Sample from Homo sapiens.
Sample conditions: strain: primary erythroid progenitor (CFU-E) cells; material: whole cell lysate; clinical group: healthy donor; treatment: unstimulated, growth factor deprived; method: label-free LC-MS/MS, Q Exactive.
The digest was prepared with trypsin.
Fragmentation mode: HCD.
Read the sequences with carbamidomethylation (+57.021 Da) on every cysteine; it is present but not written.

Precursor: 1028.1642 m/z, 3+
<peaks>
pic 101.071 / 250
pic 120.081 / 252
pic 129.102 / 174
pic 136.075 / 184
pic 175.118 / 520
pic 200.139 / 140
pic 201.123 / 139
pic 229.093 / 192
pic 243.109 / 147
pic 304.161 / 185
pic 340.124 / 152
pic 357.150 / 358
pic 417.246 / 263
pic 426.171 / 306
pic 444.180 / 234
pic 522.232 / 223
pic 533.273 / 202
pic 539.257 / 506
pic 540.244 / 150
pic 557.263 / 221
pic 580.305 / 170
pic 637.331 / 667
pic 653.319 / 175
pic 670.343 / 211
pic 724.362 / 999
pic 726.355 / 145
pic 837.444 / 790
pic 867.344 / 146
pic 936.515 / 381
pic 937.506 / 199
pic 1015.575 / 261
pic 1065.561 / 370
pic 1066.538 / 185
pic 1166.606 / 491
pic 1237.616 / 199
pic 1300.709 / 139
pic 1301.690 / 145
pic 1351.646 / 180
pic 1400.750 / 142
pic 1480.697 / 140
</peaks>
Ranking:
1. NNQSIIFENNQADLENATEVLSGYLER selected as M+1 (prob. 65%)
2. NNQSIIFEN[+0.9840]NQADLENATEVLSGYLER (prob. 10%)
3. NNQSIIFENN[+0.9840]QADLENATEVLSGYLER (prob. 10%)
4. other (prob. 15%)
Precursor neutral mass: 3081.471 Da (M+1 peak)
Ions assigned (first sequence):
<peaks>
pic 101.071 / 250 <imm Q>
pic 120.081 / 252 <imm F>
pic 129.102 / 174 <?>
pic 136.075 / 184 <imm Y>
pic 175.118 / 520 <y1>
pic 200.139 / 140 <?>
pic 201.123 / 139 <int. SI>
pic 229.093 / 192 <b2>
pic 243.109 / 147 <int. NQ>
pic 304.161 / 185 <y2>
pic 340.124 / 152 <b3-NH3>
pic 357.150 / 358 <b3>
pic 417.246 / 263 <y3>
pic 426.171 / 306 <b4-H2O>
pic 444.180 / 234 <b4>
pic 522.232 / 223 <?>
pic 533.273 / 202 <y9++>
pic 539.257 / 506 <b5-H2O>
pic 540.244 / 150 <b5-NH3>
pic 557.263 / 221 <b5>
pic 580.305 / 170 <y4>
pic 637.331 / 667 <y5>
pic 653.319 / 175 <b6-NH3>
pic 670.343 / 211 <b6>
pic 724.362 / 999 <y6>
pic 726.355 / 145 <?>
pic 837.444 / 790 <y7>
pic 867.344 / 146 <?>
pic 936.515 / 381 <y8>
pic 937.506 / 199 <?>
pic 1015.575 / 261 <?>
pic 1065.561 / 370 <y9>
pic 1066.538 / 185 <?>
pic 1166.606 / 491 <y10>
pic 1237.616 / 199 <?>
pic 1300.709 / 139 <?>
pic 1301.690 / 145 <?>
pic 1351.646 / 180 <?>
pic 1400.750 / 142 <?>
pic 1480.697 / 140 <?>
</peaks>